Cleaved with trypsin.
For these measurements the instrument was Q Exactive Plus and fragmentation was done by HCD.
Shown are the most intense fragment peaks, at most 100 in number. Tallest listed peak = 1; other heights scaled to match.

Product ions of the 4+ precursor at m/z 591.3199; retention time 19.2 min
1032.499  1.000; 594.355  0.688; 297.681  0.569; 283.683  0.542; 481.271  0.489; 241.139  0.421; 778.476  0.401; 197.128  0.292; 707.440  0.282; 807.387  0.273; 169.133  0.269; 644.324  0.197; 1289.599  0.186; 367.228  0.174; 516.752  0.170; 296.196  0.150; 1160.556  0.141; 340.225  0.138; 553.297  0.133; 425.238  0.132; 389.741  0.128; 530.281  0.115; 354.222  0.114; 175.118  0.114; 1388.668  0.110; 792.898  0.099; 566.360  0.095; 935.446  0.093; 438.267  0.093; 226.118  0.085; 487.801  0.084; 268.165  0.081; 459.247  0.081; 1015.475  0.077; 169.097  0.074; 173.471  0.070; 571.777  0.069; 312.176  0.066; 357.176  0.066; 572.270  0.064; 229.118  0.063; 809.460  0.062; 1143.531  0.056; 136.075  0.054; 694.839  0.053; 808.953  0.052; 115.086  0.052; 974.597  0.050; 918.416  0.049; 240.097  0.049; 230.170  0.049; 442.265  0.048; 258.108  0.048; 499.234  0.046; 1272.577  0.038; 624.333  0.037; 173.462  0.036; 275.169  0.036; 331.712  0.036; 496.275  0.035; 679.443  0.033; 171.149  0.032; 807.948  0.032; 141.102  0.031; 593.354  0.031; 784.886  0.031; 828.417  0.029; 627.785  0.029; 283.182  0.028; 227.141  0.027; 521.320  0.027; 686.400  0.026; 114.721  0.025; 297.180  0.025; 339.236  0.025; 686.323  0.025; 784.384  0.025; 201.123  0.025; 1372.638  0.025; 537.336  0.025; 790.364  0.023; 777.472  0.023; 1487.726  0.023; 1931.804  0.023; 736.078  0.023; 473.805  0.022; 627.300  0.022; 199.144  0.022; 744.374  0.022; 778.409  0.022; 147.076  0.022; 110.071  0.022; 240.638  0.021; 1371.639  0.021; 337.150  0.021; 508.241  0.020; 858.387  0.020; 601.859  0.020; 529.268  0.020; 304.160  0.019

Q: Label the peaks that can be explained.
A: {"175.118": "y1", "312.176": "y2", "459.247": "y3", "530.281": "y4", "644.324": "y5", "807.387": "y6", "935.446": "y7", "1032.499": "y8", "516.752": "y8++", "1160.556": "y9", "1289.599": "y10", "1388.668": "y11", "694.839": "y11++", "1487.726": "y12", "744.374": "y12++", "792.898": "y13++", "828.417": "y14++", "367.228": "b1", "481.271": "b2", "241.139": "b2++", "594.355": "b3", "297.681": "b3++", "707.440": "b4", "354.222": "b4++", "778.476": "b5", "389.741": "b5++", "438.267": "b6++", "974.597": "b7", "487.801": "b7++", "537.336": "b8++", "601.859": "b9++", "627.300": "y5-NH3", "790.364": "y6-NH3", "918.416": "y7-NH3", "1015.475": "y8-NH3", "508.241": "y8-NH3++", "1143.531": "y9-NH3", "572.270": "y9-NH3++", "1272.577": "y10-NH3", "1371.639": "y11-NH3", "686.323": "y11-NH3++", "784.384": "y13-NH3++", "339.236": "a1", "566.360": "a3", "679.443": "a4", "141.102": "int AP-CO", "169.097": "int AP", "169.133": "int PV-CO", "171.149": "int VV-CO", "197.128": "int PV", "199.144": "int VV", "201.123": "int VE-CO", "226.118": "int QP", "229.118": "int VE", "240.097": "int EQ-H2O", "258.108": "int EQ", "268.165": "int APV", "296.196": "int PVV", "357.176": "int VEQ", "425.238": "int PVVE", "553.297": "int PVVEQ", "110.071": "H immonium", "136.075": "Y immonium", "230.170": "intact tag", "784.886": "y13-NH3++ isotope", "1372.638": "y11-NH3 isotope"}

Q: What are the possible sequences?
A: (+229.16)-HNLIAPVVEQPQYNAFHR (0.99)